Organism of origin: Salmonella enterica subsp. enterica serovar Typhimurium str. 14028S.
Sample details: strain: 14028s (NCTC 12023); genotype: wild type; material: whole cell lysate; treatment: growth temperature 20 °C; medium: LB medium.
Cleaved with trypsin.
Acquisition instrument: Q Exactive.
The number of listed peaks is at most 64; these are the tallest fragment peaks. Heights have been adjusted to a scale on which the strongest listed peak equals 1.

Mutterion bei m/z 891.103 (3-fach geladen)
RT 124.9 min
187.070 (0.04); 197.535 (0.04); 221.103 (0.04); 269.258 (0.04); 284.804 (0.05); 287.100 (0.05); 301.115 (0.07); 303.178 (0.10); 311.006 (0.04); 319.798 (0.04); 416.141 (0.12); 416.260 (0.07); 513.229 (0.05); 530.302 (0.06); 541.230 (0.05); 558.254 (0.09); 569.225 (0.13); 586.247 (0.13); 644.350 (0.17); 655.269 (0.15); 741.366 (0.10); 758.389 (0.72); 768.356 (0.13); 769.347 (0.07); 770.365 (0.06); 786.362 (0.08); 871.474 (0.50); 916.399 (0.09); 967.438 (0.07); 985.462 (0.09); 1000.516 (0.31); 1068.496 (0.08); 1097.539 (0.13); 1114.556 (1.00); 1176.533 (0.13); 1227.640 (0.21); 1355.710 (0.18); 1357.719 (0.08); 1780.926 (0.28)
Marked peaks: 303.178 -> y2 +QR | 416.260 -> y3 +L | 530.302 -> y4 +N | 644.350 -> y5 +N | 758.389 -> y6 +N | 871.474 -> y7 +I | 1000.516 -> y8 +E | 1114.556 -> y9 +N | 1227.640 -> y10 +L | 1355.710 -> y12 +GA | 187.070 -> b2 +N[Deamidated]A | 301.115 -> b3 +N | 416.141 -> b4 +D | 586.247 -> b6 +GI | 786.362 -> b8 +SI | 985.462 -> b10 +AQ | 741.366 -> y6-NH3 | 1097.539 -> y9-NH3 | 569.225 -> b6-NH3 | 655.269 -> b7-H2O | 768.356 -> b8-H2O | 769.347 -> b8-NH3 | 967.438 -> b10-H2O | 1068.496 -> b11-H2O | 558.254 -> a6 | 287.100 -> int NDG
Best match: N[Deamidated]ANDGISIAQTTEGALNEINNNLQR
Estimated confidence: 0.95
Modifications: deamidation on N1 | Molecular formula: C108H179N35O44 | Cleavages seen: 16 of 24 | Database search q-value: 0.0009 | Observed mass: 2670.287 Da | Stretches of unproven order: N1-A2, G5-I6, S7-I8, A9-Q10, T11-E13, G14-A15, Q24-R25